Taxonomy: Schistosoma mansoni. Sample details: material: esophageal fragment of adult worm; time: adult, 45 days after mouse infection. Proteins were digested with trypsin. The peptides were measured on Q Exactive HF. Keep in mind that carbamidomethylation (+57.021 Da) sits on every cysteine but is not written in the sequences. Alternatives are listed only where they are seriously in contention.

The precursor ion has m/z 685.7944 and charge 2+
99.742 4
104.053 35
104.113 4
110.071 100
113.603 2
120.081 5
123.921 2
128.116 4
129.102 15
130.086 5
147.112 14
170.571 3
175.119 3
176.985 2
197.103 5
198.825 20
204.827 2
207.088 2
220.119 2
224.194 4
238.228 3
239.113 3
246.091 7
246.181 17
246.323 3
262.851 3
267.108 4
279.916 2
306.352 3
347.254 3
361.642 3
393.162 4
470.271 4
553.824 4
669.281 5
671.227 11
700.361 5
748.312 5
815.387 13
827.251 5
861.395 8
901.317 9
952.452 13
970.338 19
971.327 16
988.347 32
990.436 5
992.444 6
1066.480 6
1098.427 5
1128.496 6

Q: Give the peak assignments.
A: immonium M 104.05, immonium H 110.07, y1-H2O 129.10, y1-NH3 130.09, y1 147.11, int. MN 246.09, y2 246.18, y4 470.27, b5 671.23, y6 700.36, y7 815.39, b7 901.32, y8 952.45, b8-H2O 970.34, b8-NH3 971.33, b8 988.35, y9 1066.48

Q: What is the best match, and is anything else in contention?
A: (+42.01)-MMNHDTESHVK
Match confidence: 0.99
Runners-up: none in contention

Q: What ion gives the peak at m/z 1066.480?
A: m/z: 1066.480 | Ion: y9 | Description: the last 9 residues (NHDTESHVK), charge 1+

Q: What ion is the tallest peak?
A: The annotation at m/z 110.071 is immonium H, which stands for the immonium ion of histidine.